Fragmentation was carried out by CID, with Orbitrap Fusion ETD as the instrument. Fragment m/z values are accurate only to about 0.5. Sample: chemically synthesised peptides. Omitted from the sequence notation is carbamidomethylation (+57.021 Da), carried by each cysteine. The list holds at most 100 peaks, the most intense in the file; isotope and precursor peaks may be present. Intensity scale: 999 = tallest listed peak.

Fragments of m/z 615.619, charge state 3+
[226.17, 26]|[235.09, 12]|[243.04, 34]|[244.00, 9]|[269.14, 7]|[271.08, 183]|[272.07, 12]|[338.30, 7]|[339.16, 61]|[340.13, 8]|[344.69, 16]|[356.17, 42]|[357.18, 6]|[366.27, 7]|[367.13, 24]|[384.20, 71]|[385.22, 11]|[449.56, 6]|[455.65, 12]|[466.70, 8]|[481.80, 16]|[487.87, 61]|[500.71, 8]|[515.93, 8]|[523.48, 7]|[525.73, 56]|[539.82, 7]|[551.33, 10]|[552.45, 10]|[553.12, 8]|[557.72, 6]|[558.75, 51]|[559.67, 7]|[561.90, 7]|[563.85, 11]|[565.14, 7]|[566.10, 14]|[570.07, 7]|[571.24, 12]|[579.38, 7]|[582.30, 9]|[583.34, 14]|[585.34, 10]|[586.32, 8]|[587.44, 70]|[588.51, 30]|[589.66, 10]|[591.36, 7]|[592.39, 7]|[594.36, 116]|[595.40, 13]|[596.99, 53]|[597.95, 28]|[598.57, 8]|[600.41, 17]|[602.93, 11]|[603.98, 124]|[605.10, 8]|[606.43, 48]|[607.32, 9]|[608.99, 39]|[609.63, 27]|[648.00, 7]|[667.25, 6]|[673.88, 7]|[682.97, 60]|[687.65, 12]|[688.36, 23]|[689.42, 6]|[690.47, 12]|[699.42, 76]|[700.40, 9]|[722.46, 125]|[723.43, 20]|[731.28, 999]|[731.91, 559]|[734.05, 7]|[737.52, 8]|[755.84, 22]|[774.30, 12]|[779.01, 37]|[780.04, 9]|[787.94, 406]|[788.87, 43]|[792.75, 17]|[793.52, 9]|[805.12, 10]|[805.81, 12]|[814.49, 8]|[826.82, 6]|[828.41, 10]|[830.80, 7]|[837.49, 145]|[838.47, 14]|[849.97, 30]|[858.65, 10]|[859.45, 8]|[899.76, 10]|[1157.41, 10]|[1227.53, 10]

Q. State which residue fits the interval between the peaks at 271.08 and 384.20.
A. The interval measures 113.12 and matches leucine or isoleucine (L/I), residue mass 113.08.

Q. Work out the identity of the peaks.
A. 688.36 is y6 | 682.97 is y11²⁺ | 731.28 is y12²⁺ | 787.94 is y13²⁺ | 525.73 is y13³⁺ | 837.49 is y14²⁺ | 558.75 is y14³⁺ | 271.08 is b3 | 384.20 is b4 | 849.97 is b15²⁺ | 722.46 is y12-H2O²⁺ | 779.01 is y13-H2O²⁺ | 367.13 is b4-NH3 | 755.84 is b13-H2O²⁺ | 243.04 is a3 | 356.17 is a4 | 609.63 is p-H2O³⁺ | 385.22 is b4 M+1 | 689.42 is y6 M+1

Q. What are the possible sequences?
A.
#1 GNVIPHTYCDHM(+15.99)SVAK (confident)

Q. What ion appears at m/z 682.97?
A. Assignment for m/z 682.97: y11²⁺, i.e. the last 11 residues (HTYCDHMSVAK), charge 2+.

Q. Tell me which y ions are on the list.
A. y6, y11, y12, y13 and y14.

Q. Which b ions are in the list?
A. b3, b4 and b15.

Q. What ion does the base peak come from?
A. It is y12²⁺ at m/z 731.28: the last 12 residues (PHTYCDHMSVAK), charge 2+.